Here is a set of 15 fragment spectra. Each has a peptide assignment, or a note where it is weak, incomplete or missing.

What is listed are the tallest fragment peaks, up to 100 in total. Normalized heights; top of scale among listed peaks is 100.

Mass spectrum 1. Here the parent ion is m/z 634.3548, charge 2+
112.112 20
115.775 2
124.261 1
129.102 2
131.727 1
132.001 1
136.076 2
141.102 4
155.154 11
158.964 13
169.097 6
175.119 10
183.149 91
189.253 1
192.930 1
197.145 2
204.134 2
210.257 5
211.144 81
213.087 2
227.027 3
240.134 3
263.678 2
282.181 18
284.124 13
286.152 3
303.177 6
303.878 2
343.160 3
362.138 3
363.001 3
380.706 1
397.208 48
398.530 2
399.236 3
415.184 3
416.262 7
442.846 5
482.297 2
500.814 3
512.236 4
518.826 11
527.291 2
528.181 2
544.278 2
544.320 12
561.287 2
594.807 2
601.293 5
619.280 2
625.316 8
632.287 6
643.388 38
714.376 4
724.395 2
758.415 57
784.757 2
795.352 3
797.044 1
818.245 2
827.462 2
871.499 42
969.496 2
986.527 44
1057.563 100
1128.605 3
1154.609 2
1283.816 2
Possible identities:
#1 (+26)-LAADIDVQLQR (confidence 90%)
Mass error: +1.5 ppm; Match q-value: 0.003; Order taken from the database: none
Peak assignments: y1 = 175.119; y2 = 303.177; y3 = 416.262; y4 = 544.320; y5 = 643.388; y6 = 758.415; y7 = 871.499; y8 = 986.527; y9 = 1057.563; y10 = 1128.605; b2 = 211.144; b3 = 282.181; b4 = 397.208; b6 = 625.316; y2-NH3 = 286.152; y3-NH3 = 399.236; y4-NH3 = 527.291; y8-NH3 = 969.496; a1 = 112.112; a2 = 183.149; int DVQ = 343.160; int ADID = 415.184

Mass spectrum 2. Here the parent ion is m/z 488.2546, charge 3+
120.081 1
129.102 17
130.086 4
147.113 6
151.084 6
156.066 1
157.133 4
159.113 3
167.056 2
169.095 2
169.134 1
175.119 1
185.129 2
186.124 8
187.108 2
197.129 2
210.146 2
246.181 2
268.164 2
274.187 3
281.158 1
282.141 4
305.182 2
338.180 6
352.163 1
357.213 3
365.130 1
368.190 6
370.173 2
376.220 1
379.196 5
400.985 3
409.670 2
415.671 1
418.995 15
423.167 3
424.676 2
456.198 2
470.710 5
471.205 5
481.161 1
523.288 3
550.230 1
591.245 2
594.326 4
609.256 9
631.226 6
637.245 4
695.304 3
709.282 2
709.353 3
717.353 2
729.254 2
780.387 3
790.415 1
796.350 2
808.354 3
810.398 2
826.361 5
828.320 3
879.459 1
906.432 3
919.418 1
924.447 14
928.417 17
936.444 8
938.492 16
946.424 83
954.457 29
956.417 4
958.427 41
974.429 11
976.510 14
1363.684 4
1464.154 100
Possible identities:
#1 VSDGKPVAN(deam)AFASAK (confidence 90%)
Elemental formula: C64H103N17O22; Mass error: -3.0 ppm; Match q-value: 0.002; Order taken from the database: D3-K5, S13-A14
Peak assignments: y1 = 147.113; y3 = 305.182; y4 = 376.220; y5 = 523.288; y6 = 594.326; y7 = 709.353; y8 = 780.387; y9 = 879.459; y10 = 976.510; y14 = 1363.684; b2 = 187.108; y1-H2O = 129.102; y1-NH3 = 130.086; b2-H2O = 169.095; a2 = 159.113; immonium F = 120.081

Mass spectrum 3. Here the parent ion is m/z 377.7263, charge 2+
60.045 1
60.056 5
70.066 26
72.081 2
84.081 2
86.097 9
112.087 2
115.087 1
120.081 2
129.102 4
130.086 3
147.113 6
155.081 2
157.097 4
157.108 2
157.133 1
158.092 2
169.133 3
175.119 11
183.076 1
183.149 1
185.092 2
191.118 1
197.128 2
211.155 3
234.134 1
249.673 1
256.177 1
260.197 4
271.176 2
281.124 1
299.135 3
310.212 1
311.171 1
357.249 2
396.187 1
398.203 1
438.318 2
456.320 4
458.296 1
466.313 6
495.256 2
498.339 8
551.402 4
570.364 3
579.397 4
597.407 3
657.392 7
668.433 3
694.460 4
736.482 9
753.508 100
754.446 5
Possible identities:
#1 PSNPVLK (confidence 99%)
Elemental formula: C34H59N9O10; Mass error: -0.6 ppm; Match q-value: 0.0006; Cleavage: one end was not made by the enzyme; Order taken from the database: none
Peak assignments: y1 = 147.113; y2 = 260.197; y4 = 456.320; y5 = 570.364; y6 = 657.392; b2 = 185.092; b3 = 299.135; b4 = 396.187; b5 = 495.256; y1-H2O = 129.102; y1-NH3 = 130.086; b3-H2O = 281.124; a2 = 157.097; p = 754.446; int PVL = 310.212; int NPV = 311.171; int SNPV = 398.203; immonium S = 60.045; immonium P = 70.066; immonium V = 72.081; immonium K-NH3 = 84.081; immonium L/I = 86.097

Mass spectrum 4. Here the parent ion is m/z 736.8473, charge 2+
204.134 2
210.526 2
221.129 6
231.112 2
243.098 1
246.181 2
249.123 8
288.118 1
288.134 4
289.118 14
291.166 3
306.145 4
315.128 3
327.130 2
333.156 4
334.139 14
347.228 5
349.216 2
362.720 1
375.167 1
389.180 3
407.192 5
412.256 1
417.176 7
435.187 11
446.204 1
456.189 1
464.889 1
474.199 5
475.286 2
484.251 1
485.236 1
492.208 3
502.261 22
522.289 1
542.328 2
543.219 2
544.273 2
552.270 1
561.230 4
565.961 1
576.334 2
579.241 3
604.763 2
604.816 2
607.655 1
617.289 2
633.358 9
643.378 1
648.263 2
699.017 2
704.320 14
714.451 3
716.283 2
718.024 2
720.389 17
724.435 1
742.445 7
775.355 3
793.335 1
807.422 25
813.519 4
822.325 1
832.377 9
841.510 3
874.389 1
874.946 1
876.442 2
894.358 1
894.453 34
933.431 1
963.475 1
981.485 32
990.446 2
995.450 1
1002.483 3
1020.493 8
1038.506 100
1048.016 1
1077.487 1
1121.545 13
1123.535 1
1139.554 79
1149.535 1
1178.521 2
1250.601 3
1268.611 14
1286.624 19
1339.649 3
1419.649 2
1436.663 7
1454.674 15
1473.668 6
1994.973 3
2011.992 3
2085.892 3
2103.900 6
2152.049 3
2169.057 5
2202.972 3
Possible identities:
#1 N(deam)AFTGSSSSGTQTVK (confidence 98%)
Elemental formula: C60H97N17O26; Mass error: +0.7 ppm; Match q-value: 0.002; Order taken from the database: N1-A2, V14-K15
Peak assignments: y2 = 246.181; y3 = 347.228; y4 = 475.286; y5 = 576.334; y6 = 633.358; y7 = 720.389; y8 = 807.422; y9 = 894.453; y10 = 981.485; y11 = 1038.506; y12 = 1139.554; y13 = 1286.624; b3 = 334.139; b4 = 435.187; b5 = 492.208; b6 = 579.241; y9-H2O = 876.442; y10-H2O = 963.475; y11-H2O = 1020.493; y12-H2O = 1121.545; y13-H2O = 1268.611; y14-H2O = 1339.649; b4-H2O = 417.176; b5-H2O = 474.199; b6-H2O = 561.230; b7-H2O = 648.263; b9-H2O = 822.325; a3 = 306.145; a4 = 407.192; int FT-CO = 221.129; int FT-H2O = 231.112; int FT = 249.123

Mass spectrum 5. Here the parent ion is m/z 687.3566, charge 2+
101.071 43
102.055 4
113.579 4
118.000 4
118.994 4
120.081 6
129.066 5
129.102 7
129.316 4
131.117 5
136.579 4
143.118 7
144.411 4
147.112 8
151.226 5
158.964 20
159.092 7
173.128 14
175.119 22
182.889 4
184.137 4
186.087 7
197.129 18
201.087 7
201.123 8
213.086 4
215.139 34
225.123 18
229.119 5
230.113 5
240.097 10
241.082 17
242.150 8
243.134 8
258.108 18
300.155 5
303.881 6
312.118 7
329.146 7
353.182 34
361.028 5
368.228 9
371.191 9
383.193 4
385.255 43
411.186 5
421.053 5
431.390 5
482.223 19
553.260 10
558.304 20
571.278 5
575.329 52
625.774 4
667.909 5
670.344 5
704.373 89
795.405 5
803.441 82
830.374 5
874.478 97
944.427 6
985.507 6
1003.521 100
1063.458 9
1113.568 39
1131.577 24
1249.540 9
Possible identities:
#1 ELQEAVEW(kyn)PLR (confidence 90%)
Elemental formula: C61H96N16O20; Mass error: -0.0 ppm; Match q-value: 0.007; Order taken from the database: E1-L2, P9-L10
Peak assignments: y1 = 175.119; y3 = 385.255; y4 = 575.329; y5 = 704.373; y6 = 803.441; y7 = 874.478; y8 = 1003.521; y9 = 1131.577; b2 = 243.134; b3 = 371.191; b5 = 571.278; b6 = 670.344; y3-NH3 = 368.228; y4-NH3 = 558.304; y8-H2O = 985.507; y9-H2O = 1113.568; b2-H2O = 225.123; b3-H2O = 353.182; b4-H2O = 482.223; b5-H2O = 553.260; a1 = 102.055; a2 = 215.139; int EA = 201.087; int VE-CO = 201.123; int VE = 229.119; int QE-CO = 230.113; int QE-H2O = 240.097; int LQ = 242.150; int QE = 258.108; int EAV = 300.155; int QEA = 329.146; immonium Q = 101.071; immonium W = 159.092

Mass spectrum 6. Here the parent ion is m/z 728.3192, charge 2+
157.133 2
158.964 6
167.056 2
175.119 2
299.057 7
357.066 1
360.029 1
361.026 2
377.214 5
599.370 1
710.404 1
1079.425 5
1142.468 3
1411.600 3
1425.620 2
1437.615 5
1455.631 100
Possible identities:
#1 AIENSSPNEDTTR and a sodium ion in place of a proton (+21.982 Da), position not fixed by the fragments (confidence 40%)
Peak assignments: y1 = 175.119; y3 = 377.214; y10 = 1142.468; b10 = 1079.425; a2 = 157.133; p = 1455.631

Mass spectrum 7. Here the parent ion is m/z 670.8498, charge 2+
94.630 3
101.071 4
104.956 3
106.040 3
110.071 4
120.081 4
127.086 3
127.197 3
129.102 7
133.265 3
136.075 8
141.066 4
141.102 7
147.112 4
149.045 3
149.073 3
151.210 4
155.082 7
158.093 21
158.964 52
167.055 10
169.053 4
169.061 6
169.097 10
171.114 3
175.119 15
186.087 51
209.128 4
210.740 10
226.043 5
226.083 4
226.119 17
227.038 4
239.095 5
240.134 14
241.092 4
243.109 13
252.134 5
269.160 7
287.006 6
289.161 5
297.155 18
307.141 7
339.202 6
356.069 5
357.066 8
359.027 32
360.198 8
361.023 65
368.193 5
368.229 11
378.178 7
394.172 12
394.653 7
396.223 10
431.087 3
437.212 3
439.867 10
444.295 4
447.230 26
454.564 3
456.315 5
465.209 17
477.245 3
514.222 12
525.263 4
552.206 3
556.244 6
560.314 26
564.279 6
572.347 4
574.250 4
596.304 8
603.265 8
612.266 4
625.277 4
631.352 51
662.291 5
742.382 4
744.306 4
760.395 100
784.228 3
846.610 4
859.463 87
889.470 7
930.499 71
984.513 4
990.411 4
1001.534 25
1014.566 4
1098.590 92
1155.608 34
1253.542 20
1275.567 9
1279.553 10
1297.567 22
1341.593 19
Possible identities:
#1 NAGPAAVEALSANR (confidence 99%)
Elemental formula: C55H93N19O20; Mass error: +0.5 ppm; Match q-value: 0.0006; Cleavage: one end was not made by the enzyme; Order taken from the database: N1-A2
Peak assignments: y1 = 175.119; y2 = 289.161; y3 = 360.198; y4 = 447.230; y5 = 560.314; y6 = 631.352; y7 = 760.395; y8 = 859.463; y9 = 930.499; y10 = 1001.534; y11 = 1098.590; y12 = 1155.608; b2 = 186.087; b3 = 243.109; y7-H2O = 742.382; y10-NH3 = 984.513; b2-NH3 = 169.061; b3-NH3 = 226.083; b5-NH3 = 394.172; b6-NH3 = 465.209; b7-NH3 = 564.279; a2 = 158.093; int GP-CO = 127.086; int PA-CO = 141.102; int GP = 155.082; int PA = 169.097; int AV = 171.114; int AGP = 226.119; int PAA = 240.134; int AGPA = 297.155; int PAAV = 339.202

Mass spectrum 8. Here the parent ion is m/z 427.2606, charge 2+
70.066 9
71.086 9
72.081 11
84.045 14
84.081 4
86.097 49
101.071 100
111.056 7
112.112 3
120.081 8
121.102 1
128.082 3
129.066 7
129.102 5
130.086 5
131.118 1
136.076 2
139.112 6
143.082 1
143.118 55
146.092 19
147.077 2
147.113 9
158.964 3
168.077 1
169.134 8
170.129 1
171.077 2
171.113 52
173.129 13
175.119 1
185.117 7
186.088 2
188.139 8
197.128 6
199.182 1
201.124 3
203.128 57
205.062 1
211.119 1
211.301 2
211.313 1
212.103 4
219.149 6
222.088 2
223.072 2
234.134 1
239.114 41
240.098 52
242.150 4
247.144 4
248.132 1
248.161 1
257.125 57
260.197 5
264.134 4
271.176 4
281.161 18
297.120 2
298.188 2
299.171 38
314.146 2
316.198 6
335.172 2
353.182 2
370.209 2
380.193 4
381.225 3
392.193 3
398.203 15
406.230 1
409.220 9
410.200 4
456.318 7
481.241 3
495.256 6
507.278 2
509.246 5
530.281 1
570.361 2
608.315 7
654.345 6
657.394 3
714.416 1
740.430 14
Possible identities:
#1 (+26)-LGSNPVIK (confidence 70%)
Peak assignments: y1 = 147.113; y2 = 260.197; y4 = 456.318; y5 = 570.361; y6 = 657.394; y7 = 714.416; b2 = 197.128; b4 = 398.203; b5 = 495.256; y1-H2O = 129.102; y1-NH3 = 130.086; b4-H2O = 380.193; a1 = 112.112; a2 = 169.134; a4 = 370.209; immonium P = 70.066; immonium V = 72.081; immonium K-NH3 = 84.081; immonium L/I = 86.097

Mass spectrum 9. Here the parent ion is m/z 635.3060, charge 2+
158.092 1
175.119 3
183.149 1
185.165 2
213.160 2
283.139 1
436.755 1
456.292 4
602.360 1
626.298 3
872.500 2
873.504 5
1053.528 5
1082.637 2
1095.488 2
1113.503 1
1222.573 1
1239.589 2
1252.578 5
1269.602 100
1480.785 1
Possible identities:
#1 SENSVESLLNR + a sodium ion in place of a proton (+21.982 Da) (site open) (confidence 40%)
Peak assignments: y1 = 175.119; y5 = 602.360; b10 = 1095.488; y1-NH3 = 158.092; p-H2O++ = 626.298; p = 1269.602

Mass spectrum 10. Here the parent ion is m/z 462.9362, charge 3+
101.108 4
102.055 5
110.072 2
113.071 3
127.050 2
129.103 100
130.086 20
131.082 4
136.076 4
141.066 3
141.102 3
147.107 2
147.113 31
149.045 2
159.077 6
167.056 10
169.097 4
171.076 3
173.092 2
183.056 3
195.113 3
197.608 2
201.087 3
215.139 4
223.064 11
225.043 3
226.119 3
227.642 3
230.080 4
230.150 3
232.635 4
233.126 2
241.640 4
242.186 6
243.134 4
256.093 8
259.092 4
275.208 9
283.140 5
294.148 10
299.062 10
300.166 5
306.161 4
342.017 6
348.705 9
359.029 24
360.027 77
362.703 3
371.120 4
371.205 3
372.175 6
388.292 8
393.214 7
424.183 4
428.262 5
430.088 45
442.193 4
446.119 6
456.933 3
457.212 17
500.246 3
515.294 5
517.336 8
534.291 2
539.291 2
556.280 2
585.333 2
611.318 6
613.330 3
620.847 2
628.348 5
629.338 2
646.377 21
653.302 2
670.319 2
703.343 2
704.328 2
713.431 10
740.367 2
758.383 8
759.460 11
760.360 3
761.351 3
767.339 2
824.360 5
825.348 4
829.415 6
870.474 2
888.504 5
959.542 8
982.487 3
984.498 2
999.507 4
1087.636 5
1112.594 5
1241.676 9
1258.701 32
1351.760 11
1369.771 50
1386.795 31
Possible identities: unassigned

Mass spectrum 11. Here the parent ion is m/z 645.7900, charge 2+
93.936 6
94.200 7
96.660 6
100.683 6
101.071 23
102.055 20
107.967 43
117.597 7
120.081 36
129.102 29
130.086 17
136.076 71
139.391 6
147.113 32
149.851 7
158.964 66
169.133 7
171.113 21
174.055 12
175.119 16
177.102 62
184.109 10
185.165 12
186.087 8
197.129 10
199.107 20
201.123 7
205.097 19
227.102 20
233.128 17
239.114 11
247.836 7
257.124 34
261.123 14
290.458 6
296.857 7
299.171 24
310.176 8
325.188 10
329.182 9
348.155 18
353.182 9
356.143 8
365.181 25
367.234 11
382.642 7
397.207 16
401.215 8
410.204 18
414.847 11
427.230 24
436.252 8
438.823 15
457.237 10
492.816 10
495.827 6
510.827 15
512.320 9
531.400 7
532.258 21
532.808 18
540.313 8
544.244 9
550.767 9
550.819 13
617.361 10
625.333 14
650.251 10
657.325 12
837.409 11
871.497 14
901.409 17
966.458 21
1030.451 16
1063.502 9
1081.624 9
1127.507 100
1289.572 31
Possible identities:
#1 YPEEM(ox)FIW(diox)K (confidence 90%)
Elemental formula: C61H83N11O18S; Mass error: +1.3 ppm; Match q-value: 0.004; Order taken from the database: E4-M5, F6-I7
Peak assignments: y1 = 147.113; y2 = 365.181; y4 = 625.333; y6 = 901.409; y7 = 1030.451; y8 = 1127.507; b2 = 261.123; y1-H2O = 129.102; y1-NH3 = 130.086; y2-NH3 = 348.155; y6-CH4SO = 837.409; y7-CH4SO = 966.458; y8-CH4SO = 1063.502; a2 = 233.128; int PEE = 356.143; int PEEM(ox)F = 650.251; immonium E = 102.055; immonium F = 120.081; immonium Y = 136.076

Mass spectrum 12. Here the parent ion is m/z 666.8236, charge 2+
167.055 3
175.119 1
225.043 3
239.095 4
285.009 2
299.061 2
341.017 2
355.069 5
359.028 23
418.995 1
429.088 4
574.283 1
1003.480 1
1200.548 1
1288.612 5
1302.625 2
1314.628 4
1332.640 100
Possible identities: none found

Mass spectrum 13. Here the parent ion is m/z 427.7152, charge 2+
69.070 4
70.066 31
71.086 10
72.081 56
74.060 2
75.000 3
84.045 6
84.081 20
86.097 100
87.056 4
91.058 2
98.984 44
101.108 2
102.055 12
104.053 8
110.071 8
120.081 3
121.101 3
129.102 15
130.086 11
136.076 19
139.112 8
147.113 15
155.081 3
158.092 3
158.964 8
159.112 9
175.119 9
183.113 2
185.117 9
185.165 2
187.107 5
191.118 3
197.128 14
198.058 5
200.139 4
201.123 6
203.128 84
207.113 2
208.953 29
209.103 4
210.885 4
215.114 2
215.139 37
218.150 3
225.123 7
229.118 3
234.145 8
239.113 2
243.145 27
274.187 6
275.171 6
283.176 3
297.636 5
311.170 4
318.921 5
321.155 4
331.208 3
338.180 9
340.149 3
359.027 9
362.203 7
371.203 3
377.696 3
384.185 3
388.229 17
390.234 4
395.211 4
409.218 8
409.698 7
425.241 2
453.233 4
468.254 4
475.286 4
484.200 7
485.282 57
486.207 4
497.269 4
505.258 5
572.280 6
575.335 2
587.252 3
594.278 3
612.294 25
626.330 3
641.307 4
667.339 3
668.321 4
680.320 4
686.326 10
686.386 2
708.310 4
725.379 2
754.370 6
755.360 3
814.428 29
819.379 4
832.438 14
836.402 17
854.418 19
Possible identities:
#1 EIDISGAK plus a sodium ion in place of a proton (+21.982 Da), site not determined (confidence 75%)
Peak assignments: y1 = 147.113; y2 = 218.150; y3 = 275.171; y4 = 362.203; y5 = 475.286; y6 = 612.294; y7 = 725.379; b7 = 708.310; y1-H2O = 129.102; y1-NH3 = 130.086; y2-H2O = 200.139; y2-NH3 = 201.123; y6-H2O = 594.278; b2-H2O = 225.123; a1 = 102.055; a2 = 215.139; a7 = 680.320; p = 854.418; immonium E-H2O = 84.045; immonium K-NH3 = 84.081; immonium L/I = 86.097; immonium K = 101.108

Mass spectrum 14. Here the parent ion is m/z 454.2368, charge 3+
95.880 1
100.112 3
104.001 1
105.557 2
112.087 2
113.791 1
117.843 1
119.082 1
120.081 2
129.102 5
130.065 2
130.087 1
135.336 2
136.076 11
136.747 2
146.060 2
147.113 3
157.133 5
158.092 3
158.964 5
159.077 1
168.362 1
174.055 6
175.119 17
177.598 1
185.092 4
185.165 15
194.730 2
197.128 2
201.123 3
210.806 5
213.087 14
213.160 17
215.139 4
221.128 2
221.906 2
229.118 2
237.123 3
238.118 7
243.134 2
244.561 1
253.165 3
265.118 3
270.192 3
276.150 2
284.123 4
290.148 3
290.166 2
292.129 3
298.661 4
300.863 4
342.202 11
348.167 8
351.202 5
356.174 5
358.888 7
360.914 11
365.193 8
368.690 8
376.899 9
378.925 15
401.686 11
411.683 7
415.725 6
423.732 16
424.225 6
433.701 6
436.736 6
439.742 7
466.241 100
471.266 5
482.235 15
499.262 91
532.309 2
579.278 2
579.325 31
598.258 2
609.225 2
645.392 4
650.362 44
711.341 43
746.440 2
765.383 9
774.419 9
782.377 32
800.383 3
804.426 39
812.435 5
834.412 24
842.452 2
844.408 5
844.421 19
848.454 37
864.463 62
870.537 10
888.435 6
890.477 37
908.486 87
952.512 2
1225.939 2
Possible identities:
#1 IRDNPDAITW(kyn)R (confidence 90%)
Elemental formula: C58H93N19O19; Mass error: -0.7 ppm; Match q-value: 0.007; Order taken from the database: I1-R2, D3-N4
Peak assignments: y1 = 175.119; y2 = 365.193; y3 = 466.241; y4 = 579.325; y4++ = 290.166; y5 = 650.362; y6 = 765.383; b2 = 270.192; b4 = 499.262; b5++ = 298.661; b6 = 711.341; b6++ = 356.174; b7 = 782.377; y1-NH3 = 158.092; y2-NH3 = 348.167; b2-NH3 = 253.165; b4-NH3 = 482.235; b5-NH3++ = 290.148; a4 = 471.266; int PD-CO = 185.092; int IT-H2O = 197.128; int PD = 213.087; int IT = 215.139; int PDA = 284.123; int TW(kyn) = 292.129; immonium R-NH3 = 112.087

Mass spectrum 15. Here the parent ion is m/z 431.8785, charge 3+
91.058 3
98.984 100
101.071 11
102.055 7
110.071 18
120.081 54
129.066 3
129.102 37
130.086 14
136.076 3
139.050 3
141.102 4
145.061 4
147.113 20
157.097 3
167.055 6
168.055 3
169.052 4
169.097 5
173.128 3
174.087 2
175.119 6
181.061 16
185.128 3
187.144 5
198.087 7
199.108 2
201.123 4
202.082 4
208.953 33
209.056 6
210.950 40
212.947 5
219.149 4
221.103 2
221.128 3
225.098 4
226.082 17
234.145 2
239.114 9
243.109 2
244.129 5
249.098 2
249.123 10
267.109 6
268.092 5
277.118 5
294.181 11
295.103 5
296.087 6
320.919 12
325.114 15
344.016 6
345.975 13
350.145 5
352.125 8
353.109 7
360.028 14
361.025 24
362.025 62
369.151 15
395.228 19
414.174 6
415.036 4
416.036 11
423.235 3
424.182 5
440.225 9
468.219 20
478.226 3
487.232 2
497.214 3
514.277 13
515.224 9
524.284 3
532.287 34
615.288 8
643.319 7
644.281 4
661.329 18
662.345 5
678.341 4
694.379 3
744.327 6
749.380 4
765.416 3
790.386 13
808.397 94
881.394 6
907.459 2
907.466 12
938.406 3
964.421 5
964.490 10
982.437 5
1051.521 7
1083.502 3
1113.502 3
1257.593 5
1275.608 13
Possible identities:
#1 QNSGVFEHTFK (confidence 99%)
Elemental formula: C58H84N16O18; Mass error: -1.0 ppm; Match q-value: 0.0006; Cleavage: one end was not made by the enzyme; Order taken from the database: Q1-N2
Peak assignments: y1 = 147.113; y2 = 294.181; y3 = 395.228; y4 = 532.287; y5 = 661.329; y6 = 808.397; y7 = 907.466; y8 = 964.490; y9 = 1051.521; b2 = 243.109; y1-H2O = 129.102; y1-NH3 = 130.086; y4-H2O = 514.277; y5-H2O = 643.319; y6-H2O = 790.386; b2-H2O = 225.098; b2-NH3 = 226.082; b4-H2O = 369.151; b5-H2O = 468.219; b6-H2O = 615.288; b7-H2O = 744.327; b8-H2O = 881.394; b9-H2O = 982.437; a1 = 101.071; int SGV = 244.129; int FEH = 414.174; int FEHT = 515.224; immonium E = 102.055; immonium H = 110.071; immonium F = 120.081

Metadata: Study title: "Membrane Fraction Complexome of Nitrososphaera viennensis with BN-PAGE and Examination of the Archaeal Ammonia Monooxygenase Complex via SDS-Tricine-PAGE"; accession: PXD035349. The origin of the sample is Nitrososphaera viennensis EN76. Enzyme: trypsin. What were the spectra measured on? Q Exactive HF. Fragment peaks have been charge-reduced to 1+ wherever their charge could be determined.